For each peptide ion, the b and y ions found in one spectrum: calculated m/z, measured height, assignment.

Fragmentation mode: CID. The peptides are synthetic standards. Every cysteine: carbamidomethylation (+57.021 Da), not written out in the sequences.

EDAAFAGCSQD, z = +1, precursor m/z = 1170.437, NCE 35
349.135[400] <y3>
509.166[800] <y4>
534.219[200] <b5>
566.188[2900] <y5>
605.257[1300] <b6>
637.225[7900] <y6>
662.278[900] <b7>
784.293[10000] <y7>
822.309[5200] <b8>
855.330[3101] <y8>
909.341[2400] <b9>
926.367[3501] <y9>
1037.399[7300] <b10>
1041.394[300] <y10>

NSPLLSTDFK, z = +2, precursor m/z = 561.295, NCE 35
202.082[1700] <b2>
294.181[900] <y2>
409.208[200] <y3>
412.219[300] <b4>
460.758[10000] <y8^2>
504.274[800] <y9^2>
510.256[500] <y4>
525.303[1000] <b5>
597.288[2100] <y5>
612.335[200] <b6>
710.372[900] <y6>
823.456[200] <y7>
828.410[600] <b8>
920.509[8301] <y8>
975.478[200] <b9>

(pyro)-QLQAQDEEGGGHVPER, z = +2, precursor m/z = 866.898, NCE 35
304.162[100] <y2>
353.182[2400] <b3>
401.214[9199] <y3>
404.707[100] <y8^2>
424.219[1100] <b4>
500.283[1801] <y4>
533.749[100] <y10^2>
552.278[500] <b5>
591.263[200] <y11^2>
637.342[800] <y5>
655.292[300] <y12^2>
666.794[200] <b13^2>
667.305[600] <b6>
690.811[1200] <y13^2>
694.363[800] <y6>
715.321[100] <b14^2>
751.385[800] <y7>
754.840[300] <y14^2>
779.842[100] <b15^2>
796.347[200] <b7>
808.406[3201] <y8>
925.390[100] <b8>
937.449[1700] <y9>
1066.491[2700] <y10>
1181.518[2500] <y11>
1233.513[4299] <b12>
1309.577[500] <y12>
1332.582[10000] <b13>
1380.614[400] <y13>
1558.677[500] <b15>

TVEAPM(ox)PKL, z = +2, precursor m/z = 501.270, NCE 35
201.123[2700] <b2>
301.173[200] <y5^2>
330.166[600] <b3>
357.250[900] <y3>
401.203[1300] <b4>
435.723[500] <b8^2>
450.747[200] <y8^2>
601.338[2100] <y5>
645.291[900] <b6>
672.375[1700] <y6>
801.417[10000] <y7>